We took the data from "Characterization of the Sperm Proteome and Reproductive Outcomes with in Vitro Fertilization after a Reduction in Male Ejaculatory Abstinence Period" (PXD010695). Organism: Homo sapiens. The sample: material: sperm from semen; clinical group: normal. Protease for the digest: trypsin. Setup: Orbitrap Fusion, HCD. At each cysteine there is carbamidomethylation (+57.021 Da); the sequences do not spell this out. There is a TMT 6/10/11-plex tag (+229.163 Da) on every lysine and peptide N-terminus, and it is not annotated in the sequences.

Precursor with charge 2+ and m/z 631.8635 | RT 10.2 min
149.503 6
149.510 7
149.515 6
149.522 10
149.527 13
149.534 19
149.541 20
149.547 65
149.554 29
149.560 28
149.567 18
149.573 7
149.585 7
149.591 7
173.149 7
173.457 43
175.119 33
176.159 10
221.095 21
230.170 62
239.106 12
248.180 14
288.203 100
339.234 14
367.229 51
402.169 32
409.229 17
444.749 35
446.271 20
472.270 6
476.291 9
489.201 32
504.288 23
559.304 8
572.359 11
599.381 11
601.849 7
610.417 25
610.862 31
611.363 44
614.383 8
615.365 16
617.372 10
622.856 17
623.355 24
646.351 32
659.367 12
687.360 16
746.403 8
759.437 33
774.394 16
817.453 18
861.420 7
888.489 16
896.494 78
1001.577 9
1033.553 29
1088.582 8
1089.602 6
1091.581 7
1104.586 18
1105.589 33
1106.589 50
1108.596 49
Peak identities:
175.119,y1+
446.271,y4+
646.351,y6+
759.437,y7+
896.494,y8+
367.229,b1+
504.288,b2+
617.372,b3+
817.453,b5+
409.229,b5++
888.489,b6+
444.749,b6++
1001.577,b7+
339.234,a1+
476.291,a2+
622.856,precursor-H2O++
623.355,precursor-NH3++
230.170,tag ion
Hits: {"HHLAEAISR": 0.99}
PTMs: only the fixed ones; Molecular formula: C52[13C]4H92N17[15N]O15; Mass error: +2.4 ppm; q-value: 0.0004; Protein: Outer dynein arm-docking complex subunit 2 (ODAD2, Q5T2S8); Protein's organism: Homo sapiens; Observed mass: 1261.712 Da; Residues the ladder does not order: A4-E5